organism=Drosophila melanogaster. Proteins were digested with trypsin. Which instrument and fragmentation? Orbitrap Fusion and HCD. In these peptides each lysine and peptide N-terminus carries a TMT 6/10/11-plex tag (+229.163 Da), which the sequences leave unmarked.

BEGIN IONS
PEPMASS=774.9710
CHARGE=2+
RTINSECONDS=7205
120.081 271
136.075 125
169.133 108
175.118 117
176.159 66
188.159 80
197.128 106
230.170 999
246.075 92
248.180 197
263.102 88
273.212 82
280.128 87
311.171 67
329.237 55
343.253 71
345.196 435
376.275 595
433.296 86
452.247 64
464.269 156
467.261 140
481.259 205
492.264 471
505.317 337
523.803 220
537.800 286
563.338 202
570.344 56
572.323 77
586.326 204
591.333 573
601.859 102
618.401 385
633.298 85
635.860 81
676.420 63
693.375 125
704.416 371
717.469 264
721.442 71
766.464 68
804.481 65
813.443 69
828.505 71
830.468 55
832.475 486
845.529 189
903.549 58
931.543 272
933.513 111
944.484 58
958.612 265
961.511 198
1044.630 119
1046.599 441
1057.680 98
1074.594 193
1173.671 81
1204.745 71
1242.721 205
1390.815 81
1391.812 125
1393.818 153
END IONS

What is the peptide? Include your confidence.
DFVLQVLEK
Probability: 99%

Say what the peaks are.
376.275 -> y(1)+, 505.317 -> y(2)+, 618.401 -> y(3)+, 717.469 -> y(4)+, 845.529 -> y(5)+, 958.612 -> y(6)+, 1057.680 -> y(7)+, 1204.745 -> y(8)+, 345.196 -> b(1)+, 492.264 -> b(2)+, 591.333 -> b(3)+, 704.416 -> b(4)+, 832.475 -> b(5)+, 931.543 -> b(6)+, 1044.630 -> b(7)+, 1173.671 -> b(8)+, 828.505 -> y(5)-NH3+, 464.269 -> a(2)+, 563.338 -> a(3)+, 676.420 -> a(4)+, 804.481 -> a(5)+, 903.549 -> a(6)+, 766.464 -> p-NH3++, 120.081 -> imm. F, 230.170 -> cleaved tag

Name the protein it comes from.
Probable E3 ubiquitin-protein ligase HERC2 (HERC2, Q9VR91), residues 4829 to 4837.